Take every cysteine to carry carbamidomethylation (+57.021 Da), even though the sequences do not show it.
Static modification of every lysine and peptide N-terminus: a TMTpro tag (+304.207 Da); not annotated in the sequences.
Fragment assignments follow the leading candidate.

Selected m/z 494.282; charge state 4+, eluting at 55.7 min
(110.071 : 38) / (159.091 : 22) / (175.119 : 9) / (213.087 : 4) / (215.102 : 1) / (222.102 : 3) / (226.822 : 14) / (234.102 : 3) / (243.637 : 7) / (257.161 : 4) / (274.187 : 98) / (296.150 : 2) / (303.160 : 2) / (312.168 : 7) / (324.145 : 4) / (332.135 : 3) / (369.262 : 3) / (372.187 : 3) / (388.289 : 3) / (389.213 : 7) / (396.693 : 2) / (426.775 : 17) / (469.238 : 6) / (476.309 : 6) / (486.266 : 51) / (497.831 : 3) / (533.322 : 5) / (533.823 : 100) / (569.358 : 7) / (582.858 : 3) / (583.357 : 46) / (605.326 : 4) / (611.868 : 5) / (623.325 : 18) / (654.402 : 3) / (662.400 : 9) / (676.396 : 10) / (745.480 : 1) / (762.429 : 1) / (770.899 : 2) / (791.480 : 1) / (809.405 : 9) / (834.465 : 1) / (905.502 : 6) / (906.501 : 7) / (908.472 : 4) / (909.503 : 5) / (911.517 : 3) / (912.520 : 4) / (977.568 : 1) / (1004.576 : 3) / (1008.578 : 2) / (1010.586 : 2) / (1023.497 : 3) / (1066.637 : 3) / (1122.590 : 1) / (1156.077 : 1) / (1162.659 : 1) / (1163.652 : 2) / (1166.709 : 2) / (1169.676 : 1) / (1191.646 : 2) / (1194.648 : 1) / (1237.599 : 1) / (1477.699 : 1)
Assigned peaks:
175.119	y1 +R
274.187	y2 +V
389.213	y3 +D
486.266	y4 +P
243.637	y4^2
623.325	y5 +H
312.168	y5^2
809.405	y6 +W
908.472	y7 +V
1023.497	y8 +D
1237.599	y10 +DV
369.262	b1^2 +K
426.775	b2^2 +D
476.309	b3^2 +V
1066.637	b4 +D
533.823	b4^2
583.357	b5^2 +V
676.396	b6^2 +W
257.161	y2-NH3
372.187	y3-NH3
469.238	y4-NH3
303.160	y5-H2O^2
396.693	y6-NH3^2
213.087	internal PD
215.102	internal DV
296.150	internal WH-CO
324.145	internal WH
110.071	imm. H
159.091	imm. W
Possible peptides:
1) KDVDVWHPDVR, 99%
Bonds covered: 10 of 10; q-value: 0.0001; Neutral mass: 1973.099 Da; Order not fixed by the main ion series: none

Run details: The peptides result from digestion with trypsin. The instrument was Orbitrap Fusion Lumos.